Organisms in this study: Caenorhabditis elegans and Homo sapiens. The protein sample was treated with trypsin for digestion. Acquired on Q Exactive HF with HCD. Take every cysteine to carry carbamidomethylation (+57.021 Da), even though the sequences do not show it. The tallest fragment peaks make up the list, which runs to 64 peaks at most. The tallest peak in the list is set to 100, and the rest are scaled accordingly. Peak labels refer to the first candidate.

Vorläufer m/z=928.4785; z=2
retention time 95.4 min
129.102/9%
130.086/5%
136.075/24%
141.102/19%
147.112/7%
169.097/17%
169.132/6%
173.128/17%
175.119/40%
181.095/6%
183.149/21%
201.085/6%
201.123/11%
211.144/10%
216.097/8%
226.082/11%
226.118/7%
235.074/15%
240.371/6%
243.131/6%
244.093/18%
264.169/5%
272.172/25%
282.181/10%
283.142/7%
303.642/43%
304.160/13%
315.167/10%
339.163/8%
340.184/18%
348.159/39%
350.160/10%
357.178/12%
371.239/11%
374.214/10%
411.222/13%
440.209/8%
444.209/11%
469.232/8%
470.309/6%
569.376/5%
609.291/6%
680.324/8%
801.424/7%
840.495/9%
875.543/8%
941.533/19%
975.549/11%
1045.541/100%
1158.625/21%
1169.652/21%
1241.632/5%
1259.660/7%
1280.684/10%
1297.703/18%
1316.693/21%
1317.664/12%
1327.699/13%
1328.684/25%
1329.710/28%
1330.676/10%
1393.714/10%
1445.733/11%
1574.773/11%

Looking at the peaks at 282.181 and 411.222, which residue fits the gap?
The gap is 129.041, which matches glutamate (E), residue mass 129.043.

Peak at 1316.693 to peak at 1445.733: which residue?
The interval measures 129.040 and matches glutamate (E), residue mass 129.043.

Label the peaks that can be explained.
* 175.119 = y1
* 374.214 = y3
* 801.424 = y7
* 1045.541 = y9
* 1158.625 = y10
* 1316.693 = y12
* 1445.733 = y13
* 1574.773 = y14
* 169.097 = b2
* 282.181 = b3
* 411.222 = b4
* 264.169 = b3-H2O
* 680.324 = b7-H2O
* 141.102 = a2
* 340.184 = PLE internal
* 469.232 = PLEE internal

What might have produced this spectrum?
APLEEGTLPFNLAEAQR [confident, 99%]

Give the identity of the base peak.
At m/z 1045.541 the ion is y9, which denotes the last 9 residues (PFNLAEAQR), charge 1+.